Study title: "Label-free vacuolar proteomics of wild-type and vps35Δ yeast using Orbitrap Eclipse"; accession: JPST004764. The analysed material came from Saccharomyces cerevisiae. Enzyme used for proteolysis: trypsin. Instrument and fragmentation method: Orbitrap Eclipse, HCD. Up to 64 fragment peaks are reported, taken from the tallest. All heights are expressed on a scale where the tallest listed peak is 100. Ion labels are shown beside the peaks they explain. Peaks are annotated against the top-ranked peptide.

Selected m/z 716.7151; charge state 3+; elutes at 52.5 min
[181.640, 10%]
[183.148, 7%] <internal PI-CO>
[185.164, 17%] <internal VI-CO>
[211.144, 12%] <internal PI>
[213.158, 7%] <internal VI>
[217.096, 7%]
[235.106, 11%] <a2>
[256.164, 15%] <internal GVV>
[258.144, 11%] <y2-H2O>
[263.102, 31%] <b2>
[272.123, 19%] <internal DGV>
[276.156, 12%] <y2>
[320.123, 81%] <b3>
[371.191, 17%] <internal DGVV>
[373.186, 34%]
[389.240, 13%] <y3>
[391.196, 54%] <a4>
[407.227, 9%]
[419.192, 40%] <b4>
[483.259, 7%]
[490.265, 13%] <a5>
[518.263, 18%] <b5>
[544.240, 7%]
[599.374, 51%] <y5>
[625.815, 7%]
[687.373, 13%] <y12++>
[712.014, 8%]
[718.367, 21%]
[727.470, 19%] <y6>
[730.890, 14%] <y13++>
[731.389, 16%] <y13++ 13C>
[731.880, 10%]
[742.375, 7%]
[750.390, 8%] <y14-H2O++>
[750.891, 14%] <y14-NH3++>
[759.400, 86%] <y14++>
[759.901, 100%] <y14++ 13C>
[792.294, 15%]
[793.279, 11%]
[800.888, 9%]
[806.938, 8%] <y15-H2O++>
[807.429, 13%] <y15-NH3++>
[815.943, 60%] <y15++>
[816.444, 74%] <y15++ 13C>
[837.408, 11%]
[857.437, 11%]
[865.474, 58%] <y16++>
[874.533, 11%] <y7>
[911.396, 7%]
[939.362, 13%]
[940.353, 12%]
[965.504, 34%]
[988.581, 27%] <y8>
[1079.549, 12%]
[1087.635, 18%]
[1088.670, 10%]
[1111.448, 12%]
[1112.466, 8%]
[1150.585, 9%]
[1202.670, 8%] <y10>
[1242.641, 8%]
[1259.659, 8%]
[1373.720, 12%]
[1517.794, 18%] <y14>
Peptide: FDGVVIGSNGDVNFKPILEK (99%)
Formula: C98H154N24O30
Monoisotopic mass: 2147.1263 Da
Precursor error: -1.3 ppm
Matched intensity: 74%
Backbone bonds with an ion: 14 of 19
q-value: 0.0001
Organism: Saccharomyces cerevisiae
Likely co-fragmented peptide: LGIANPISFNPYK, charge 2, m/z 717.39; its peaks: y3 407.227, y8 965.504, y9 1079.549, y10 1150.585